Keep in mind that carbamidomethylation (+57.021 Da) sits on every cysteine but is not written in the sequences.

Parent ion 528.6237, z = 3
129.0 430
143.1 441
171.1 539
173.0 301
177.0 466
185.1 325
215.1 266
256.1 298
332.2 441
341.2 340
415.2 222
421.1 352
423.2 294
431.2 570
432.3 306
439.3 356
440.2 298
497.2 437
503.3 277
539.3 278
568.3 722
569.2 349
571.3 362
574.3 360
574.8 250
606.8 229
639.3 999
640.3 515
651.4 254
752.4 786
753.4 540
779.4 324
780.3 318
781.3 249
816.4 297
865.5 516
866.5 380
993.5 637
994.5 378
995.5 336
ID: VATTAM[+15.9949]GALIAHVGQK
Confidence in the match: 0.99
Mods: oxidation on M6
Chemical formula: C68H118N20O21S
Monoisotopic mass: 1582.8501 Da
Share of listed intensity explained: 50%
Backbone bonds with an ion: 9 of 15
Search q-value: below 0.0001
Fragment assignments:
| m/z | ion |
|---|---|
| 129.0 | y1-H2O |
| 143.1 | a2 |
| 171.1 | b2 |
| 332.2 | y3 |
| 431.2 | y4 |
| 497.2 | y10(2+) |
| 568.3 | y5 |
| 569.2 | y5 M+1 |
| 606.8 | y12(2+) |
| 639.3 | y6 |
| 640.3 | y6 M+1 |
| 752.4 | y7 |
| 865.5 | y8 |
| 993.5 | y10 |
| 994.5 | y10 M+1 |

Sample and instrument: organism=Trichodesmium erythraeum IMS101. The sample: strain: IMS101. Proteolytic enzyme: trypsin. Acquisition instrument: Orbitrap Fusion. MS2 resolution: low (0.5 m/z tolerance).